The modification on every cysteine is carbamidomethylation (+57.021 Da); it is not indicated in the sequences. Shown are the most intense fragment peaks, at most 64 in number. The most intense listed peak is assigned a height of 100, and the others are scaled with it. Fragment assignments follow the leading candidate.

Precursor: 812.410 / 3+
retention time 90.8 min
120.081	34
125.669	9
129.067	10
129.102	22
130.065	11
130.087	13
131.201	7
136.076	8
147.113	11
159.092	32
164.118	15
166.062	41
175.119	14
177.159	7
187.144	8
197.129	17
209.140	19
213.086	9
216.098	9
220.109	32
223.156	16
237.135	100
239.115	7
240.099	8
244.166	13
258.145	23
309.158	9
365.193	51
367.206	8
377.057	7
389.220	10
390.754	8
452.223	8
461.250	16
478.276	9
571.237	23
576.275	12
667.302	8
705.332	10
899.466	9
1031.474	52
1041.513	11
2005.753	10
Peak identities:
mz,ion
147.11,y1 +K
461.25,y3 +WQ
576.28,y4 +D
705.33,y5 +E
1031.47,y8 +PTQ
237.14,b2 +VH
365.19,b3 +Q
478.28,b4 +L
1041.51,b9
129.10,y1-H2O
130.09,y1-NH3
258.15,y2-NH3
209.14,a2
216.10,int. SQ
389.22,int. QLF
452.22,int. SNIH
571.24,int. PTQED
120.08,immonium F
159.09,immonium W
Matches:
* VHQLFSQSNIHIPTQEDWQK (prob. 90%)
Modified residues: none
Chemical formula: C109H163N31O33
Monoisotopic mass: 2434.2030 Da
Cleavages seen: 9 of 19
Protein's organism: Proteus mirabilis
Order not fixed by the main ion series: V1-H2, F5-N9, I10-I12, P13-Q15, W18-Q19

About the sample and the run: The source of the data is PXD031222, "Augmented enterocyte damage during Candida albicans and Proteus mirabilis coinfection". Species in the dataset: Candida albicans and Proteus mirabilis HI4320. Experimental condition: strain: HI4320; medium: KBM cell culture medium; treatment: none (unconditioned medium); time: 5 h. Digest: trypsin. What were the spectra measured on? Q Exactive HF.